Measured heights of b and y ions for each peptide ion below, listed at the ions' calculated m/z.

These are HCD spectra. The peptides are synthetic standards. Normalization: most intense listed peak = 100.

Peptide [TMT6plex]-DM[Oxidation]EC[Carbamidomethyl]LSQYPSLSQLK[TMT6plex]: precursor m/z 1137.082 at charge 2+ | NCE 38
345.197	48	b1
376.276	89	y1
489.360	45	y2
492.233	7	b2
617.418	23	y3
621.275	7	b3
704.450	48	y4
781.306	12	b4
817.534	15	y5
894.390	9	b5
904.567	10	y6
981.422	7	b6
1001.619	100	y7
1109.480	13	b7
1164.683	21	y8
1272.544	8	b8
1292.741	5	y9
1379.773	11	y10
1492.857	2	y11

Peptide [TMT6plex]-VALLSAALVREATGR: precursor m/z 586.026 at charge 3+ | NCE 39
175.119	47	y1
232.140	11	y2
329.239	48	b1
333.188	11	y3
345.188	5	y6^2
394.722	9	y7^2
400.276	34	b2
404.225	39	y4
451.264	5	y8^2
486.783	6	y9^2
513.360	75	b3
522.301	9	y10^2
533.268	44	y5
565.817	18	y11^2
612.406	19	b10^2
622.359	23	y12^2
626.444	42	b4
676.927	17	b11^2
678.902	26	y13^2
689.369	3	y6
712.445	12	b12^2
713.476	31	b5
714.420	100	y14^2
762.969	11	b13^2
784.513	23	b6
788.437	2	y7
791.480	31	b14^2
855.550	40	b7
968.634	9	b8
1067.703	2	b9
1130.628	2	y11

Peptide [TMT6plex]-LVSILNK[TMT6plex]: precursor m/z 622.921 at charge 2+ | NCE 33
343.254	100	b1
376.276	27	y1
442.323	79	b2
490.319	47	y2
529.355	42	b3
603.403	60	y3
642.439	45	b4
716.487	21	y4
755.523	30	b5
803.519	77	y5
869.566	15	b6
902.587	64	y6

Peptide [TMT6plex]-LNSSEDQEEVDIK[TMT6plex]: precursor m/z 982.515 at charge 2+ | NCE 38
343.254	32	b1
376.276	58	y1
457.297	26	b2
489.360	100	y2
544.329	13	b3
604.387	26	y3
631.361	11	b4
703.455	14	y4
760.404	12	b5
832.498	9	y5
875.431	42	b6
961.540	6	y6
1003.489	8	b7
1089.599	9	y7
1132.532	11	b8
1204.626	3	y8
1261.575	11	b9
1333.668	2	y9
1360.643	4	b10
1420.700	2	y10
1475.670	15	b11
1507.733	2	y11
1588.754	2	b12
1621.775	2	y12

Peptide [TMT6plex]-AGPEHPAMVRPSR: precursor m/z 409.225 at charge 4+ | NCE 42
175.119	25	y1
262.151	3	y2
301.207	28	b1
305.173	1	y8^3
307.690	2	y5^2
358.229	100	b2
361.195	8	b5^2
373.211	8	y6^2
408.729	27	y7^2
409.722	3	b6^2
445.240	3	b7^2
455.282	10	b3
457.255	52	y8^2
458.250	11	b11^3
515.305	1	y4
525.785	2	y9^2
584.324	54	b4
590.306	2	y10^2
721.383	4	b5
730.388	1	b12^2
745.414	2	y6
816.451	3	y7
913.504	2	y8

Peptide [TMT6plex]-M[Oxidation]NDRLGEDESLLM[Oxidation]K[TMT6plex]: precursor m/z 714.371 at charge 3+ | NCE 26
318.701	6	y3^2
376.276	26	y1
381.692	10	b4^2
438.234	11	b5^2
523.311	21	y2
531.266	13	b7^2
588.779	100	b8^2
606.275	18	b3
636.395	21	y3
653.301	22	b9^2
696.817	11	b10^2
753.359	13	b11^2
768.419	32	y11^2
809.901	16	b12^2
836.511	16	y5
882.954	9	y13^2
883.419	11	b13^2
965.554	39	y6

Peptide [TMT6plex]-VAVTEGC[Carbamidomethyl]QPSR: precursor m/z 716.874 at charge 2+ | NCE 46
175.119	60	y1
262.151	4	y2
329.239	85	b1
359.204	41	y3
400.276	100	b2
487.262	8	y4
499.344	61	b3
600.392	33	b4
647.293	4	y5
704.314	46	y6
729.434	23	b5
786.456	23	b6
833.357	8	y7
934.405	12	y8
946.487	6	b7
1033.473	7	y9
1074.545	2	b8
1104.510	17	y10

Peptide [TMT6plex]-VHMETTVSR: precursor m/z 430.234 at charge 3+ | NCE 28
175.119	6	y1
231.637	1	y4^2
233.652	33	b2^2
262.151	9	y2
282.161	2	y5^2
299.173	20	b3^2
329.239	18	b1
361.219	16	y3
363.694	63	b4^2
412.203	6	y7^2
414.218	14	b5^2
462.267	32	y4
464.742	3	b6^2
466.298	100	b2
480.732	3	y8^2
563.315	66	y5
597.338	7	b3
692.357	35	y6
726.381	3	b4
823.398	8	y7

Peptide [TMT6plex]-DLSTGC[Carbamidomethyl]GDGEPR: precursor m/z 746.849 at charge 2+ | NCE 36
175.119	20	y1
272.172	100	y2
345.197	29	b1
458.236	63	y4
545.313	14	b3
573.263	2	y5
630.284	2	y6
646.361	8	b4
703.382	6	b5
847.336	6	y8
863.413	7	b6
920.435	2	b7
948.384	6	y9
1035.461	52	b8
1092.483	12	b9
1148.500	21	y11
1221.526	37	b10
1318.578	2	b11